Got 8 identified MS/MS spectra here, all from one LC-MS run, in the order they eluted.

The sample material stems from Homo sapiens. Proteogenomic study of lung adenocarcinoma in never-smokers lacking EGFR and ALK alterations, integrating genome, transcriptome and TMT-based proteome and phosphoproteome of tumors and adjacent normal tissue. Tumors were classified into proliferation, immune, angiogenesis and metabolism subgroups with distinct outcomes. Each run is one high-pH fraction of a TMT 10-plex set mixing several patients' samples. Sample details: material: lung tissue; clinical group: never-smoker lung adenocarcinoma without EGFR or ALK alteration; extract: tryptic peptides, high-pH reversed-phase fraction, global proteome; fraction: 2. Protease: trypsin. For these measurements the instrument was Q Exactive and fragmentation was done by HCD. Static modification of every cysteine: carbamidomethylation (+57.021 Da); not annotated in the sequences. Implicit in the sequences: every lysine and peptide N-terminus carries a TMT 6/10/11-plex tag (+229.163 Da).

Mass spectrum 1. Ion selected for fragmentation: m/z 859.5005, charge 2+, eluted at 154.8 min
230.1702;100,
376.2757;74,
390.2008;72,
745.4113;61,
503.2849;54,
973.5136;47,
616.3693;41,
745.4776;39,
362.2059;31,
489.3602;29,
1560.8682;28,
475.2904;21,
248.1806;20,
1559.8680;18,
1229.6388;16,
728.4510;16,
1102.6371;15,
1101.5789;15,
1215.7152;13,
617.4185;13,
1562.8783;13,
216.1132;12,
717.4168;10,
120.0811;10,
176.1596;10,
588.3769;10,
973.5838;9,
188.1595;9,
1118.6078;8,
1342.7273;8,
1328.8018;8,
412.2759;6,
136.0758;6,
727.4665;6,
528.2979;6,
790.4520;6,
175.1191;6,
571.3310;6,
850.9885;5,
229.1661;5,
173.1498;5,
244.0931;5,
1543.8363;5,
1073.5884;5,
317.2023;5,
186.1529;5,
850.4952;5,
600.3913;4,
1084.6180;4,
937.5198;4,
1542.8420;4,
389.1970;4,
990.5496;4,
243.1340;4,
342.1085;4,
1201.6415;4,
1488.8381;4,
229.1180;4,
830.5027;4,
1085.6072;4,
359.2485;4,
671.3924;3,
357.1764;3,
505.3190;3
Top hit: CLLELDQQIK
P(correct): 0.99
Could also be: none in contention
Molecular formula: C70[13C]8H134N16[15N]2O22S
Backbone bonds with an ion: 8 of 9
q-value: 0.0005
Protein match: Spectrin alpha chain, erythrocytic 1 (SPTA1, P02549)
Residues: 2101-2110
Taxon: Homo sapiens
Fragment matches: 230.1702 (tag ion), 376.2757 (y1), 390.2008 (b1), 745.4113 (b4), 503.2849 (b2), 973.5136 (b6), 616.3693 (b3), 745.4776 (y4), 362.2059 (a1), 489.3602 (y2), 475.2904 (a2), 1229.6388 (b8), 728.4510 (y4-17), 1102.6371 (y7), 1101.5789 (b7), 1215.7152 (y8), 617.4185 (y3), 717.4168 (a4), 588.3769 (a3), 973.5838 (y6), 1342.7273 (b9), 1328.8018 (y9), 727.4665 (y4-18), 850.9885 (prec-17(2+)), 244.0931 (int(DQ)), 1073.5884 (a7), 850.4952 (prec-18(2+)), 600.3913 (y3-17), 1084.6180 (y7-18), 243.1340 (int(LE)), 1201.6415 (a8), 229.1180 (int(LD)), 1085.6072 (y7-17), 359.2485 (y1-17), 357.1764 (int(LDQ))

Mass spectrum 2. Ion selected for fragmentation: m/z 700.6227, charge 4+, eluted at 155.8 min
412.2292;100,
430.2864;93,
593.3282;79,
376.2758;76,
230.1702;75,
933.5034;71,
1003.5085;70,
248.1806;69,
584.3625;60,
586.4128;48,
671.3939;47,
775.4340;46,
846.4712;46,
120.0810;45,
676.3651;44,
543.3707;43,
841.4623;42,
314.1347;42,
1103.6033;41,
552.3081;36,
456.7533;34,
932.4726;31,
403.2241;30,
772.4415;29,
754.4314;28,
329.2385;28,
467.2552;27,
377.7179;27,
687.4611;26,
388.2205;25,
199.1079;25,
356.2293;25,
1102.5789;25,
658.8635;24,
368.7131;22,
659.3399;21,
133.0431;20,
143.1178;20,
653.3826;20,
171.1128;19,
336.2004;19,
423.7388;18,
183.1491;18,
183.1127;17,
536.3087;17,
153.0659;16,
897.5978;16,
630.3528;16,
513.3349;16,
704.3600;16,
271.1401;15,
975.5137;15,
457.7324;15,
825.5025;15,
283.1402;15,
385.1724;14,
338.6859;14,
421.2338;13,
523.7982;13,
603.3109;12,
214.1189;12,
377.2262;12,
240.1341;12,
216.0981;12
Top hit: VTPGSTCAVFGLGGVGLSAVM(ox)GCK
P(correct): 0.90
Could also be: none in contention
Molecular formula: C115[13C]8H205N29[15N]2O36S3
Backbone bonds with an ion: 11 of 23
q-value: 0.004
Fragment matches: 430.2864 (b2), 593.3282 (y3), 376.2758 (y1), 230.1702 (tag ion), 933.5034 (y7-64), 1003.5085 (b8), 584.3625 (b4), 671.3939 (b5), 775.4340 (y5-64), 846.4712 (y6-64), 120.0810 (imm. F), 676.3651 (y4-64), 1103.6033 (y9-64), 932.4726 (b7), 772.4415 (b6), 754.4314 (b6-18), 329.2385 (b1), 1102.5789 (b9), 133.0431 (imm. C(cam)), 653.3826 (b5-18), 536.3087 (y2), 271.1401 (int(GGVG)), 975.5137 (a8), 214.1189 (int(GGV))

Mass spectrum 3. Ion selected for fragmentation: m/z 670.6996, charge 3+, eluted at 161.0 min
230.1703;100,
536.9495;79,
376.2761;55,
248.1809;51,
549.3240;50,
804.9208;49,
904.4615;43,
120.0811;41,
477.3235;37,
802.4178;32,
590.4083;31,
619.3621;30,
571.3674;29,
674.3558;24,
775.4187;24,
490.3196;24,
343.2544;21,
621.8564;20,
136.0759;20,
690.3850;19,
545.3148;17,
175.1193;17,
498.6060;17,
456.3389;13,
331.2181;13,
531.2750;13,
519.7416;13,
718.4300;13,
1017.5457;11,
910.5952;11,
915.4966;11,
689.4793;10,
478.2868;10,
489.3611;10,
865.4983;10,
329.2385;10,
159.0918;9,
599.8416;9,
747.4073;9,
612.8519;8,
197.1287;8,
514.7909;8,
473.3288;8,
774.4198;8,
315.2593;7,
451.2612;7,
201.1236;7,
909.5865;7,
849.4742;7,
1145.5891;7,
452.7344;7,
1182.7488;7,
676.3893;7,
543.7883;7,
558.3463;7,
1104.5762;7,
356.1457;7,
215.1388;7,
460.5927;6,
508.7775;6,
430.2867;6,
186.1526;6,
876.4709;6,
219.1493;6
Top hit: VSEEQLTEFVENK
P(correct): 0.99
Could also be: none in contention
Molecular formula: C83[13C]8H146N18[15N]2O30
Backbone bonds with an ion: 10 of 12
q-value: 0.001
Protein match: Leucine-rich repeat serine/threonine-protein kinase 2 (LRRK2, Q5S007)
Residues: 191-203
Taxon: Homo sapiens
Fragment matches: 230.1703 (tag ion), 376.2761 (y1), 120.0811 (imm. F), 802.4178 (b5), 619.3621 (y3), 674.3558 (b4), 490.3196 (y2), 545.3148 (b3), 718.4300 (y4), 915.4966 (b6), 865.4983 (y5), 329.2385 (b1), 774.4198 (a5), 1145.5891 (b8)
Further peaks fit a co-eluting peptide: TFAPEEISAM(ox)VLTK [z=3] - 477.3235 (y2), 478.2868 (b2), 549.3240 (b3), 590.4083 (y3), 689.4793 (y4), 775.4187 (b5), 904.4615 (b6), 1017.5457 (b7), 1104.5762 (b8)

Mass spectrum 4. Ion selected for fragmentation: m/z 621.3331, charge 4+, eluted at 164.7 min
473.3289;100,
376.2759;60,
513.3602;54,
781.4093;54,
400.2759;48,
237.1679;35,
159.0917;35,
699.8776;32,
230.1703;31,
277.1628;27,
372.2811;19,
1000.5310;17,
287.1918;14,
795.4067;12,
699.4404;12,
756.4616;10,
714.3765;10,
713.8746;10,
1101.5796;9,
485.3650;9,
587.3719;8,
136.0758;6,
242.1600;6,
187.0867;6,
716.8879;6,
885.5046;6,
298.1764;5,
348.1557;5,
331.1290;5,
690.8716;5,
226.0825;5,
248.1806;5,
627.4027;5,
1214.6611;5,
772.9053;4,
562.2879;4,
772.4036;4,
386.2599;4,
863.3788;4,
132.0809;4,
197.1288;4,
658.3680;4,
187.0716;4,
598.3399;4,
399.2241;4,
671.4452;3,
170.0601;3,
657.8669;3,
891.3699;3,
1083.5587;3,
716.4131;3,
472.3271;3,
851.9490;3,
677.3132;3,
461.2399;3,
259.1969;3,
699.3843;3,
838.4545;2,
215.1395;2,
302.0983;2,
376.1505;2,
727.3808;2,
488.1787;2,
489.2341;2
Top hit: GIIWGEDTLM(ox)EYLENPK
P(correct): 0.90
Could also be: none in contention
Molecular formula: C107[13C]8H178N22[15N]2O34S
Backbone bonds with an ion: 13 of 16
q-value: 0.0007
Protein match: Cytochrome c (CYCS, P99999)
Residues: 57-73
Taxon: Homo sapiens
Fragment matches: 473.3289 (y2), 376.2759 (y1), 513.3602 (b3), 400.2759 (b2), 237.1679 (y2(2+)), 159.0917 (imm. W), 230.1703 (tag ion), 372.2811 (a2), 1000.5310 (b7), 287.1918 (b1), 699.4404 (b4), 756.4616 (b5), 1101.5796 (b8), 485.3650 (a3), 587.3719 (y3), 136.0758 (imm. Y), 885.5046 (b6), 1214.6611 (b9), 197.1288 (int(TL-18)), 187.0716 (int(GE)), 671.4452 (a4), 1083.5587 (b8-18), 716.4131 (y4), 259.1969 (a1), 699.3843 (y4-17), 215.1395 (int(TL)), 302.0983 (int(GED)), 488.1787 (int(WGED))

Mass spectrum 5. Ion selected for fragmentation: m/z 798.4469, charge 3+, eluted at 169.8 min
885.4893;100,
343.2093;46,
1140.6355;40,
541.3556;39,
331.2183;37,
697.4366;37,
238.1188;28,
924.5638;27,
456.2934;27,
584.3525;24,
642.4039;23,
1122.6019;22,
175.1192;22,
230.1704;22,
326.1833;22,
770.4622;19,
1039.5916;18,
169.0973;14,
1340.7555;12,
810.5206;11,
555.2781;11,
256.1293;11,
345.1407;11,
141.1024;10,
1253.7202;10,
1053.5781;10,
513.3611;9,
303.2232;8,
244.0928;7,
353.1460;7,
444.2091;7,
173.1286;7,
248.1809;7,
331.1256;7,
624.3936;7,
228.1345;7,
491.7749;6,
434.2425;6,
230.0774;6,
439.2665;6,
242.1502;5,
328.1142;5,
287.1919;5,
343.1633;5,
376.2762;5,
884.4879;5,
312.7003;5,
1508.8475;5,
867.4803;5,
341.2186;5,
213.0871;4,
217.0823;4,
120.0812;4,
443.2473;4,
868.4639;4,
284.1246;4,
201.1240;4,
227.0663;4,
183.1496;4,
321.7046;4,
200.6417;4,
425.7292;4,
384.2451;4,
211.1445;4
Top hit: TPLTQDPASITDNLLQLPAR
P(correct): 0.99
Could also be: none in contention
Molecular formula: C102[13C]4H178N27[15N]O34
Backbone bonds with an ion: 16 of 19
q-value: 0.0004
Protein match: Splicing factor ESS-2 homolog (ESS2, Q96DF8)
Residues: 450-469
Taxon: Homo sapiens
Fragment matches: 885.4893 (b6), 343.2093 (y3), 1140.6355 (y10), 541.3556 (b3), 331.2183 (b1), 697.4366 (y6), 238.1188 (int(PAS-18)), 924.5638 (y8), 456.2934 (y4), 584.3525 (y5), 642.4039 (b4), 1122.6019 (b9-18), 175.1192 (y1), 230.1704 (tag ion), 326.1833 (y3-17), 770.4622 (b5), 1039.5916 (y9), 169.0973 (int(PA)), 1340.7555 (y12), 810.5206 (y7), 555.2781 (int(PLTQD)), 256.1293 (int(PAS)), 345.1407 (int(TQD)), 141.1024 (int(PA-28)), 1253.7202 (y11), 1053.5781 (b8), 513.3611 (a3), 303.2232 (a1), 244.0928 (int(QD)), 444.2091 (int(ITDN)), 173.1286 (int(SI-28)), 331.1256 (int(TDN)), 624.3936 (b4-18), 228.1345 (int(NL)), 230.0774 (int(DN)), 439.2665 (y4-17), 242.1502 (int(LQ)), 343.1633 (int(DNL)), 1508.8475 (y14), 867.4803 (b6-18), 341.2186 (int(NLL)), 213.0871 (int(DP)), 217.0823 (int(TD)), 868.4639 (b6-17), 284.1246 (int(DPA)), 201.1240 (int(SI)), 183.1496 (int(PL-28)), 211.1445 (int(PL))

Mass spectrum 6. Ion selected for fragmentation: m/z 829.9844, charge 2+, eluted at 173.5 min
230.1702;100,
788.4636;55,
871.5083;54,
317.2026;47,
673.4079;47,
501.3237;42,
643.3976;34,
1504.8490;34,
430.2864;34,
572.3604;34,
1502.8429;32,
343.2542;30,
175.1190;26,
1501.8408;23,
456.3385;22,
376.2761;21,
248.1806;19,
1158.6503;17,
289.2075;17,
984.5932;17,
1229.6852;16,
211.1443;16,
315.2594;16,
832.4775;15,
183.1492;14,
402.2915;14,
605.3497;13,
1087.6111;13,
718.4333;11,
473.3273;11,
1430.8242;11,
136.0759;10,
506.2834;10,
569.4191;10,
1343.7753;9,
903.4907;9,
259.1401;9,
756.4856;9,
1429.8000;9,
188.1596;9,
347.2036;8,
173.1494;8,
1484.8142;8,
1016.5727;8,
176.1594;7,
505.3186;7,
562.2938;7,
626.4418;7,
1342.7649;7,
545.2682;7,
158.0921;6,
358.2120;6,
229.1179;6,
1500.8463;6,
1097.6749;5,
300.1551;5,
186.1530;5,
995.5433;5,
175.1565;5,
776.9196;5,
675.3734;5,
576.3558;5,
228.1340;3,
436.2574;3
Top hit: SLAAALDILNTATR
P(correct): 0.99
Could also be: none in contention
Molecular formula: C69[13C]4H128N19[15N]O23
Backbone bonds with an ion: 11 of 13
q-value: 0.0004
Protein match: F-box only protein 30 (FBXO30, Q8TB52)
Residues: 192-205
Taxon: Homo sapiens
Fragment matches: 230.1702 (tag ion), 788.4636 (y7), 871.5083 (b7), 317.2026 (b1), 501.3237 (b3), 643.3976 (b5), 430.2864 (b2), 572.3604 (b4), 175.1190 (y1), 1158.6503 (y11), 289.2075 (a1), 984.5932 (b8), 1229.6852 (y12), 402.2915 (a2), 1087.6111 (y10), 473.3273 (a3), 1343.7753 (y13 iso1), 903.4907 (y8), 259.1401 (y2-17), 756.4856 (b6), 347.2036 (y3), 1016.5727 (y9), 562.2938 (y5), 1342.7649 (y13), 545.2682 (y5-17), 158.0921 (y1-17), 229.1179 (int(LD)), 1097.6749 (b9), 300.1551 (int(ALD)), 675.3734 (y6), 228.1340 (int(LN))

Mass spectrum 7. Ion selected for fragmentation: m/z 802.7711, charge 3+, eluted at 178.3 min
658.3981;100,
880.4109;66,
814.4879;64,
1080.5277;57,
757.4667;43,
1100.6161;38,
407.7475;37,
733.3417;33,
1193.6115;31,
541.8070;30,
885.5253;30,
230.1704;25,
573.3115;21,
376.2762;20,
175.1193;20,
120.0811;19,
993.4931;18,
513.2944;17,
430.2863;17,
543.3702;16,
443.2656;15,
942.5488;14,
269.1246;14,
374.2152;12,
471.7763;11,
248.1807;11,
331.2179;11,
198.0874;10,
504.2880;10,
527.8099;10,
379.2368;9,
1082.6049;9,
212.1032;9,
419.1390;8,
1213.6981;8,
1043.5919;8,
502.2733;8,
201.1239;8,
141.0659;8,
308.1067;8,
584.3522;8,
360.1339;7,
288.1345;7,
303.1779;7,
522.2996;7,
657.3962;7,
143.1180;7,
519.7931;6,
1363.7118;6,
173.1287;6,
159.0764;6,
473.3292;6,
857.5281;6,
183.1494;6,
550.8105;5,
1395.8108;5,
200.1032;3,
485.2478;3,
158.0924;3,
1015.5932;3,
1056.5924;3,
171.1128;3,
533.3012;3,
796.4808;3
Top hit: TVLDVGAGTGILSIFCAQAGAR
P(correct): 0.99
Could also be: none in contention
Molecular formula: C102[13C]4H177N28[15N]O32S
Backbone bonds with an ion: 20 of 21
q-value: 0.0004
Protein match: Protein arginine N-methyltransferase 6 (PRMT6, Q96LA8)
Residues: 85-106
Taxon: Homo sapiens
Fragment matches: 658.3981 (b4), 880.4109 (y8), 814.4879 (b6), 1080.5277 (y10), 757.4667 (b5), 1100.6161 (b10), 733.3417 (y7), 1193.6115 (y11), 885.5253 (b7), 230.1704 (tag ion), 573.3115 (y6), 175.1193 (y1), 120.0811 (imm. F), 993.4931 (y9), 430.2863 (b2), 543.3702 (b3), 942.5488 (b8), 374.2152 (y4), 331.2179 (b1), 1082.6049 (b10-18), 1213.6981 (b11), 1043.5919 (b9), 502.2733 (y5), 201.1239 (int(LS)), 141.0659 (int(GT-18)), 308.1067 (int(FC)), 360.1339 (int(CAQ)), 303.1779 (y3), 143.1180 (int(GI-28)), 1363.7118 (y13), 173.1287 (int(LS-28)), 159.0764 (int(GT)), 857.5281 (a7), 1395.8108 (b13-18), 200.1032 (int(AQ)), 485.2478 (y5-17), 158.0924 (y1-17), 1015.5932 (a9), 171.1128 (int(GI)), 796.4808 (b6-18)

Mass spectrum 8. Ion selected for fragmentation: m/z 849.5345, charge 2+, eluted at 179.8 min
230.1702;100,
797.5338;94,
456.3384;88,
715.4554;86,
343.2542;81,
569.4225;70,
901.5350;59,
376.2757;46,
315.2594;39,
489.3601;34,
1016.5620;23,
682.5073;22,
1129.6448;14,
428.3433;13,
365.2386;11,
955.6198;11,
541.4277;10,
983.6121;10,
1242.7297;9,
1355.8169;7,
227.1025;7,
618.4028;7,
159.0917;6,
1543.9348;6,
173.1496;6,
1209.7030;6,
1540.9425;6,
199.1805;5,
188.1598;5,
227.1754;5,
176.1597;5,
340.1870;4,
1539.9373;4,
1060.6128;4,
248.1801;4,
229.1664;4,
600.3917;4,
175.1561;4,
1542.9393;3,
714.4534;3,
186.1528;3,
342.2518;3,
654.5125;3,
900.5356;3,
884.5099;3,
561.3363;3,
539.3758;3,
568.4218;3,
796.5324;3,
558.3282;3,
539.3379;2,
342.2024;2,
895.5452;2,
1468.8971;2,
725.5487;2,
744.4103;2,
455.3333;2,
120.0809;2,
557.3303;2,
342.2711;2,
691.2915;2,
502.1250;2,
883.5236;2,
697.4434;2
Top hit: LLLIDWPELK
P(correct): 0.99
Could also be: none in contention
Molecular formula: C77[13C]8H138N14[15N]2O19
Backbone bonds with an ion: 9 of 9
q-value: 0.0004
Protein match: Structural maintenance of chromosomes flexible hinge domain-containing protein 1 (SMCHD1, A6NHR9)
Residues: 1257-1266
Taxon: Homo sapiens
Fragment matches: 230.1702 (tag ion), 797.5338 (b5), 456.3384 (b2), 715.4554 (y4), 343.2542 (b1), 569.4225 (b3), 901.5350 (y5), 376.2757 (y1), 315.2594 (a1), 489.3601 (y2), 1016.5620 (y6), 682.5073 (b4), 1129.6448 (y7), 428.3433 (a2), 955.6198 (a6), 541.4277 (a3), 983.6121 (b6), 1242.7297 (y8), 1355.8169 (y9), 227.1025 (int(PE)), 618.4028 (y3), 159.0917 (imm. W), 1209.7030 (b8), 199.1805 (int(LL-28)), 227.1754 (int(LL)), 340.1870 (int(PEL)), 600.3917 (y3-18), 654.5125 (a4), 884.5099 (y5-17), 342.2024 (int(LID)), 883.5236 (y5-18), 697.4434 (y4-18)